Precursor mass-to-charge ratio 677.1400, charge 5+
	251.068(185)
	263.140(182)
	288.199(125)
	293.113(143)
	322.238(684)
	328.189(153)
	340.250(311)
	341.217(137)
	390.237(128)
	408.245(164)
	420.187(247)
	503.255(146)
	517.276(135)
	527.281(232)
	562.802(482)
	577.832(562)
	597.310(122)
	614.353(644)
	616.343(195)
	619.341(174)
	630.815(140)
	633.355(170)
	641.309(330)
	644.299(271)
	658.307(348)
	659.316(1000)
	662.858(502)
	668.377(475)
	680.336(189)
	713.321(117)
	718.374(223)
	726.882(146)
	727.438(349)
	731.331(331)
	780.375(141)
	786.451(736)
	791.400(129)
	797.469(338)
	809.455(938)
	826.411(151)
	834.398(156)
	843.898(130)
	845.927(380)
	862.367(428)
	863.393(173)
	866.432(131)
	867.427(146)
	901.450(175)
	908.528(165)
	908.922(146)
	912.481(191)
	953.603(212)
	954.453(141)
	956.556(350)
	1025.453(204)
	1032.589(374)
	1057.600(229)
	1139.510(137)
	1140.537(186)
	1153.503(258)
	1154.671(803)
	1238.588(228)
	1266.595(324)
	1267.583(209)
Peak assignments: 527.281 y9++; 562.802 y10++; 619.341 y11++; 644.299 b6+; 662.858 y12++; 713.321 b7-H2O+; 718.374 y13-NH3++; 726.882 y13++; 731.331 b7+; 843.898 b14++; 845.927 precursor++++; 862.367 b8+; 912.481 y16++; 1025.453 b9+; 1153.503 b10+; 1238.588 a11+; 1266.595 b11+
Best hit: SRAEAESMYQIKYEELQSLAGKHGDDLRR as its M+1 isotope (prob. 0.90)
Modified residues: none
Intensity explained: 26%
Protein's organism: Homo sapiens
Measured neutral mass: 3380.664 Da (M+1 peak)
Order taken from the database: S1-E6, K12-Y13, E15-L16, G21-R29

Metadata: The specimen is from Homo sapiens. Conditions of this sample: material: colon mucosa biopsy (sigmoid); clinical group: ulcerative colitis (non-inflamed tissue); method: nanoLC C18, Q Exactive Plus, positive DDA, label-free. Enzymatic digestion was performed using trypsin. Fragmented by HCD.